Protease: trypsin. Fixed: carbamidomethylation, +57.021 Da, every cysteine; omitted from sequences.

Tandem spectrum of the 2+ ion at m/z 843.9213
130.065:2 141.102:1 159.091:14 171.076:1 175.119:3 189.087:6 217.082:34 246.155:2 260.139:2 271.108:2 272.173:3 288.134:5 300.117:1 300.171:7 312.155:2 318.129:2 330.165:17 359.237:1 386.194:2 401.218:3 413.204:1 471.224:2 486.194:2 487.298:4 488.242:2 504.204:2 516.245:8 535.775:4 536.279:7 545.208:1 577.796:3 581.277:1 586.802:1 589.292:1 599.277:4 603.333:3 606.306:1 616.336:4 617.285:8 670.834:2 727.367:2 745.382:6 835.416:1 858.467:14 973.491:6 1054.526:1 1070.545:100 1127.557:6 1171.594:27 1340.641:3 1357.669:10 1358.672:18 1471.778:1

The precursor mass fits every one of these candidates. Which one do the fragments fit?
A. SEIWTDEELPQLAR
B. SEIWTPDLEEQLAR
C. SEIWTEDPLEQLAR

The answer is B. The b and y ions that match come to 12 for A, 16 for B and 13 for C.

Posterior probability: 0.99
Assigned peaks: y1 = 175.12 | y2 = 246.16 | y3 = 359.24 | y4 = 487.30 | y5 = 616.34 | y6 = 745.38 | y7 = 858.47 | y8 = 973.49 | y9 = 1070.55 | y9(2+) = 535.78 | y10 = 1171.59 | y11 = 1357.67 | b2 = 217.08 | b3 = 330.17 | b4 = 516.25 | b5 = 617.29 | y6-H2O = 727.37 | y11-NH3 = 1340.64 | y11-NH3(2+) = 670.83 | b3-H2O = 312.16 | b5-H2O = 599.28 | a2 = 189.09 | int(WT-CO) = 260.14 | int(IW-CO) = 272.17 | int(WT) = 288.13 | int(IW) = 300.17 | int(IWT) = 401.22 | immonium W = 159.09